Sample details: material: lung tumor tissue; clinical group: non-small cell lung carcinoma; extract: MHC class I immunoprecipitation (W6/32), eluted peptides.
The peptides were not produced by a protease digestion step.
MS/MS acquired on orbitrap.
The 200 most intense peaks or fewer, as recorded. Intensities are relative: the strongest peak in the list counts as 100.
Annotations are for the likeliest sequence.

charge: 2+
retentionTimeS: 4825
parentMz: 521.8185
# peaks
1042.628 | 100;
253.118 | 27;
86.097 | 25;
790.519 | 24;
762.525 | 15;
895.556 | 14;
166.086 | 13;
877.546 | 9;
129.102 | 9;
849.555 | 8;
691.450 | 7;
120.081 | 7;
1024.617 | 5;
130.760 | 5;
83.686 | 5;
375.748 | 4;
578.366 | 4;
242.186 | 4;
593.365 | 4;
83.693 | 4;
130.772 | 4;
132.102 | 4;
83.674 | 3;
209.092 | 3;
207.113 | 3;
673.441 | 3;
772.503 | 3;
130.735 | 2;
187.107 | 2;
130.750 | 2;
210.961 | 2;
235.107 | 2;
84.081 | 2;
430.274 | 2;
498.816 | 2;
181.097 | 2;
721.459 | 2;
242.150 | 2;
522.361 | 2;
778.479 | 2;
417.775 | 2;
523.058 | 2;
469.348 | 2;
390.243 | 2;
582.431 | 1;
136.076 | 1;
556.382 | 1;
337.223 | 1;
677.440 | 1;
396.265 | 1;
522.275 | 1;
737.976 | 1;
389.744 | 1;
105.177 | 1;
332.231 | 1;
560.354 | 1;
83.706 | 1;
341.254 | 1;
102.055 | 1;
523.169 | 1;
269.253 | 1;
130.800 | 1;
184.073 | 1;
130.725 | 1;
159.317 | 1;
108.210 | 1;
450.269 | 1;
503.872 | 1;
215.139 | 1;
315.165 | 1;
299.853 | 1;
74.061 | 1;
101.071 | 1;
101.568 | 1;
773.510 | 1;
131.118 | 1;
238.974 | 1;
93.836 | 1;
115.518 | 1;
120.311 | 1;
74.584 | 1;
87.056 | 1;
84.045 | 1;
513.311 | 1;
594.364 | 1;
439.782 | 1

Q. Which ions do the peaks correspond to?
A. 166.086 -> y1+ | 253.118 -> y2+ | 593.365 -> y5+ | 721.459 -> y6+ | 417.775 -> y7++ | 209.092 -> b2+ | 450.269 -> b4+ | 578.366 -> b5+ | 691.450 -> b6+ | 790.519 -> b7+ | 877.546 -> b8+ | 235.107 -> y2-H2O+ | 560.354 -> b5-H2O+ | 673.441 -> b6-H2O+ | 337.223 -> b6-H2O++ | 772.503 -> b7-H2O+ | 430.274 -> b8-H2O++ | 84.045 -> a1+ | 181.097 -> a2+ | 762.525 -> a7+ | 849.555 -> a8+ | 1042.628 -> prec+ | 341.254 -> internal KLV | 469.348 -> internal KKLV | 84.081 -> immonium K-NH3 | 86.097 -> immonium L/I | 101.071 -> immonium Q | 120.081 -> immonium F | 594.364 -> y5+ isotope | 773.510 -> b7-H2O+ isotope

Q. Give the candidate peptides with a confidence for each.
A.
- (pyro)-QPLKKLVSF | 0.99

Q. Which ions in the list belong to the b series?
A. b2, b4, b5, b6, b7 and b8.

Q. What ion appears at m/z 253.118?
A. For m/z 253.118, the assignment is y2+: the last 2 residues (SF), charge 1+.